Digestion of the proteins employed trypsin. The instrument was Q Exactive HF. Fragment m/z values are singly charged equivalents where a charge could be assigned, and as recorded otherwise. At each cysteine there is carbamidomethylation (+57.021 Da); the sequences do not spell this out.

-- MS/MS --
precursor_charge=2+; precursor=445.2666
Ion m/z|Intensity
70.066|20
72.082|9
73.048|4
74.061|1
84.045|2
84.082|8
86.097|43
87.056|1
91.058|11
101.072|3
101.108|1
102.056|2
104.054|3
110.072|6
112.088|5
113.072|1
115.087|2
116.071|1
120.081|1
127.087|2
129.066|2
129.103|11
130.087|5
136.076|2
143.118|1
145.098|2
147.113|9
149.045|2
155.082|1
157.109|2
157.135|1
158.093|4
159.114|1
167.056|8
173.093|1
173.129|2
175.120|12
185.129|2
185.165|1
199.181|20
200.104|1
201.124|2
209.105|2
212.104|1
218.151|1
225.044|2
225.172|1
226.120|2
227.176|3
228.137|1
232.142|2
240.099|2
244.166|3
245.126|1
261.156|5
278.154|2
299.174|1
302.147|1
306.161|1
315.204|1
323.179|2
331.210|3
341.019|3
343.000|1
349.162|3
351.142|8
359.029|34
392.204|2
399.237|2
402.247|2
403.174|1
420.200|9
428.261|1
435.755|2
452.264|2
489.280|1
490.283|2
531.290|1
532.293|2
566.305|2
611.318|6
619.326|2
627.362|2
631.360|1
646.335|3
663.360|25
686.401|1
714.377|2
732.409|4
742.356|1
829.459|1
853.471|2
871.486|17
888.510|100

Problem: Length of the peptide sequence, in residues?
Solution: Its length is 8 residues.

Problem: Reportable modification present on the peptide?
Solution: No reportable modification.

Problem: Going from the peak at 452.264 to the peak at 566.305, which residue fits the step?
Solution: The two peaks differ by 114.041; this matches asparagine (N), residue mass 114.043.

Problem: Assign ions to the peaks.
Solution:
- 86.097: immonium L/I
- 663.360: y(6)
- 70.066: immonium P
- 199.181: a(2)
- 129.103: y(1)-18
- 147.113: y(1)
- 420.200: internal PNHA
- 84.082: immonium K-17
- 110.072: immonium H
- 130.087: y(1)-17
- 227.176: b(2)
- 244.166: y(2)
- 646.335: y(6)-17
- 349.162: internal PNH
- 566.305: y(5)
- 452.264: y(4)
- 87.056: immonium N
- 101.108: immonium K
- 315.204: y(3)

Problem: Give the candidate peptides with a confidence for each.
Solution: LLPNHAPK
Confidence: 0.99